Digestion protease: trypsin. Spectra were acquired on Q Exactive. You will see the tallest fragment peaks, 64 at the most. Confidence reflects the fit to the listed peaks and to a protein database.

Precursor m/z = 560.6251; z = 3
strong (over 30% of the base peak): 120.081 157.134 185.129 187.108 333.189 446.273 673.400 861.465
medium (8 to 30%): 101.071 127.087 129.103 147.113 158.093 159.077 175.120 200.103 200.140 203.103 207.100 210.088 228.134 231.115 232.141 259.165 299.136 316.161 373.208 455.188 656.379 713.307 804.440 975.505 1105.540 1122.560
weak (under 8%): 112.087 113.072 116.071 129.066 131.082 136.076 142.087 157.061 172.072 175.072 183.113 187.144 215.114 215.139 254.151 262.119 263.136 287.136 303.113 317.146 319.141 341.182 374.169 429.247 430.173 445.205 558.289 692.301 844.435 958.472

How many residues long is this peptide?
Residues: 16.

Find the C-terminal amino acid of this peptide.
R, that is, arginine.

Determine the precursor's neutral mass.
With 1.00728 as the proton mass, (m/z − 1.00728) × 3 = 1678.853 Da.

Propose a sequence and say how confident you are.
IASSAQFNGMNLLTGR
Estimated confidence: very high, 99%
Competing matches: n/a

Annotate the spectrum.
y(4)+ 446.273
y(6)+ 673.400
imm. F 120.081
y(3)+ 333.189
a(2)+ 157.134
b(2)+ 185.129
y(8)+ 861.465
y(1)+ 175.120
y(9)+ 975.505
y(1)-NH3+ 158.093
y(2)+ 232.141
imm. Q 101.071
int(NL-CO) 200.140
int(AQ) 200.103
int(AS) 159.077
y(3)-NH3+ 316.161
y(7)+ 804.440
y(6)-NH3+ 656.379
y(10)-NH3+ 1105.540
int(NL) 228.134
int(FN) 262.119
b(6)+ 558.289
y(2)-NH3+ 215.114
int(SS-H2O) 157.061
int(LT) 215.139
int(SAQ) 287.136
y(9)-NH3+ 958.472
int(LT-CO) 187.144
imm. R-NH3 112.087
int(AS-CO) 131.082
int(SSAQ) 374.169
int(NGM) 303.113
int(SS) 175.072
b(3)-H2O+ 254.151
y(8)-NH3+ 844.435
int(FNG) 319.141
y(4)-NH3+ 429.247
int(ASSA) 317.146
int(NG) 172.072
b(4)-H2O+ 341.182

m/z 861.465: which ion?
You are looking at y(8)+ at m/z 861.465, which corresponds to the last 8 residues (GMNLLTGR), charge 1+.

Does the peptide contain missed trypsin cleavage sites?
None.

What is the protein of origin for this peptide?
Flagellin (flaB, A0A0B7GSK7, Treponema phagedenis), residues 124 to 139.